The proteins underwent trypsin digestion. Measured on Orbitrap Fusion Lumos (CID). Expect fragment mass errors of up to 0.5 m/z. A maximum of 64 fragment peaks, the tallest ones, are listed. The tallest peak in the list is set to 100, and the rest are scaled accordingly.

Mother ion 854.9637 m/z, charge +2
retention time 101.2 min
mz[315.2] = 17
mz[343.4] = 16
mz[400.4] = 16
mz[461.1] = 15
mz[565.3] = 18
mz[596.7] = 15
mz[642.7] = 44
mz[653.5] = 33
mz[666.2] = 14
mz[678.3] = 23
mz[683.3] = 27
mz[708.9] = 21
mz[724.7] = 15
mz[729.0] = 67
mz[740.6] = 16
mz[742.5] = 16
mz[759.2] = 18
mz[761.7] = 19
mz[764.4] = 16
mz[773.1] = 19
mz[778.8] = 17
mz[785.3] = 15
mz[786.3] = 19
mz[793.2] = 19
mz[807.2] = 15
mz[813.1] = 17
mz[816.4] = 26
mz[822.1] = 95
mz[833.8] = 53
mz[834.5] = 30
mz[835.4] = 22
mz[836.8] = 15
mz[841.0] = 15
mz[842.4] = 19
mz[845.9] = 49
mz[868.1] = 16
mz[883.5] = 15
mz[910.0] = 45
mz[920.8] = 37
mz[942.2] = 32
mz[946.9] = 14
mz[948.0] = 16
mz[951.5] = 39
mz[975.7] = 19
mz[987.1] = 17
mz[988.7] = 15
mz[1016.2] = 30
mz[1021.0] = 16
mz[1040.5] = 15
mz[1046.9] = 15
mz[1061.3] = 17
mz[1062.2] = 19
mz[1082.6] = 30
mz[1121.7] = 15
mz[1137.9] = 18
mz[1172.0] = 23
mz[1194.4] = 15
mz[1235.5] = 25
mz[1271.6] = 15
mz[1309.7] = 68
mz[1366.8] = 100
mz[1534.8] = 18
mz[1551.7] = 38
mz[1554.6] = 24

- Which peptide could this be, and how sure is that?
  {"[+229.1629]-IGPYTNFVNIGER": "near certain"}

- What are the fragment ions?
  {"834.5": "y7", "1309.7": "y11", "1366.8": "y12", "343.4": "b1", "400.4": "b2", "1121.7": "b8", "1235.5": "b9", "1534.8": "b12", "816.4": "y7-H2O", "315.2": "a1", "845.9": "prec-H2O²⁺"}

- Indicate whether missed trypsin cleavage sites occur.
  It has none.

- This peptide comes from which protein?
  Methionine synthase (MTR, Q99707), residues 365 to 377.

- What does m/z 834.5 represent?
  m/z 834.5 is y7: the last 7 residues (FVNIGER), charge 1+.

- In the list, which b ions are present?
  b1, b2, b8, b9 and b12.